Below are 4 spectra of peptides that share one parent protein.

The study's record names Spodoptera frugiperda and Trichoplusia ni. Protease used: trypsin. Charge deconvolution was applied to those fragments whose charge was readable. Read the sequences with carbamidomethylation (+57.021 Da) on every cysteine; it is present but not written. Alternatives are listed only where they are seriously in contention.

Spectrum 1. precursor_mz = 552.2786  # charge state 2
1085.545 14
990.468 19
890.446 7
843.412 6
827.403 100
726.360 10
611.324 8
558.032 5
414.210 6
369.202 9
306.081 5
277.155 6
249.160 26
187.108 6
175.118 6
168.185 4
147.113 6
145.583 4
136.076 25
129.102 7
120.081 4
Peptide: IYTDELGHR (prob. 99%)
Peak assignments: 136.08 [imm(Y)], 175.12 [y1], 249.16 [a2], 277.16 [b2], 369.20 [y3], 414.21 [y7^2], 611.32 [y5], 726.36 [y6], 827.40 [y7], 990.47 [y8]

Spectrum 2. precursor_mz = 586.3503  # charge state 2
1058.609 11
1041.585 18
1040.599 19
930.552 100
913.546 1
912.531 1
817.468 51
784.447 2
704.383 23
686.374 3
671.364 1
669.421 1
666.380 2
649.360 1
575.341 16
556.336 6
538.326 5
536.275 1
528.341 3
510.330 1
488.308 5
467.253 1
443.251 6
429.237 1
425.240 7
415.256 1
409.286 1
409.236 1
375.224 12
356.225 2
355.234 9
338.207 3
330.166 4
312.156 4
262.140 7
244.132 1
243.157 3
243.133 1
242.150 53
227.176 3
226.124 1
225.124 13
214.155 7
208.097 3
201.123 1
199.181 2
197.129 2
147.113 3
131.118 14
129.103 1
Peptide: IQILESILDK (prob. 99%)
Peak assignments: 129.10 [y1-H2O], 147.11 [y1], 199.18 [IL-CO internal], 201.12 [SI internal], 214.16 [a2], 225.12 [b2-NH3], 226.12 [b2-NH3 isotope], 227.18 [IL internal], 242.15 [b2], 243.13 [LE internal], 244.13 [y2-H2O], 262.14 [y2], 312.16 [LES-H2O internal], 330.17 [LES internal], 338.21 [b3-NH3], 355.23 [b3], 375.22 [y3], 409.24 [y7^2], 429.24 [SILD internal], 443.25 [ILES internal], 488.31 [y4], 575.34 [y5], 666.38 [b6-H2O], 686.37 [y6-H2O], 704.38 [y6], 817.47 [y7], 930.55 [y8], 1040.60 [y9-H2O], 1041.59 [y9-NH3], 1058.61 [y9]

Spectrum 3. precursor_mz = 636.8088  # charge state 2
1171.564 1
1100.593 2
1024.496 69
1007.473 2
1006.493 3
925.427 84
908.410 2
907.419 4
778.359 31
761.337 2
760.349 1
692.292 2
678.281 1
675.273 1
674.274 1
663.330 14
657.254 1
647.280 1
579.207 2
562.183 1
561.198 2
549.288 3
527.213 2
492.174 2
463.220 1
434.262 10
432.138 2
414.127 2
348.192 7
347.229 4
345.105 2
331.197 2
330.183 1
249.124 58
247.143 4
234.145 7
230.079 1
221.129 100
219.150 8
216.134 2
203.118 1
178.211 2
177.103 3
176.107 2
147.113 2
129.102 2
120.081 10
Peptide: TFVFDNDSLSK (prob. 99%)
Peak assignments: 120.08 [imm(F)], 129.10 [y1-H2O], 147.11 [y1], 216.13 [y2-H2O], 219.15 [FV-CO internal], 221.13 [a2], 230.08 [DN internal], 234.15 [y2], 247.14 [FV internal], 249.12 [b2], 330.18 [b3-H2O], 345.11 [DND internal], 347.23 [y3], 348.19 [b3], 432.14 [DNDS internal], 434.26 [y4], 463.22 [y8^2], 492.17 [FDND internal], 549.29 [y5], 663.33 [y6], 760.35 [y7-H2O], 761.34 [y7-NH3], 778.36 [y7], 907.42 [y8-H2O], 925.43 [y8], 1006.49 [y9-H2O], 1007.47 [y9-NH3], 1024.50 [y9], 1171.56 [y10]

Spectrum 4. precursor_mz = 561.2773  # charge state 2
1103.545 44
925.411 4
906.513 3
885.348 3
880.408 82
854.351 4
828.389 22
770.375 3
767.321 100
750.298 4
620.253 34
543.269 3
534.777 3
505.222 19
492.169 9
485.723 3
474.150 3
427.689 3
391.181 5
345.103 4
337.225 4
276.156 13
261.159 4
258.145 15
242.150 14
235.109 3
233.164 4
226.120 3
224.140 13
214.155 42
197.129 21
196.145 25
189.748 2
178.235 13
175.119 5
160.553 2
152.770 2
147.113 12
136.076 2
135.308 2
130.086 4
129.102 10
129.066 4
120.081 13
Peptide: QIIFDNDEK (prob. 99%)
Peak assignments: 120.08 [imm(F)], 129.10 [y1-H2O], 130.09 [y1-NH3], 147.11 [y1], 214.16 [a2], 224.14 [b2-H2O], 233.16 [IF-CO internal], 242.15 [b2], 258.15 [y2-H2O], 261.16 [IF internal], 276.16 [y2], 337.23 [b3-H2O], 345.10 [DND internal], 391.18 [y3], 474.15 [DNDE internal], 492.17 [FDND internal], 505.22 [y4], 620.25 [y5], 750.30 [y6-NH3], 767.32 [y6], 828.39 [b7-H2O], 880.41 [y7]

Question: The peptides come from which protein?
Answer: Uncharacterized protein LOC113496305 (LOC113496305, A0A7E5VSC8, Trichoplusia ni).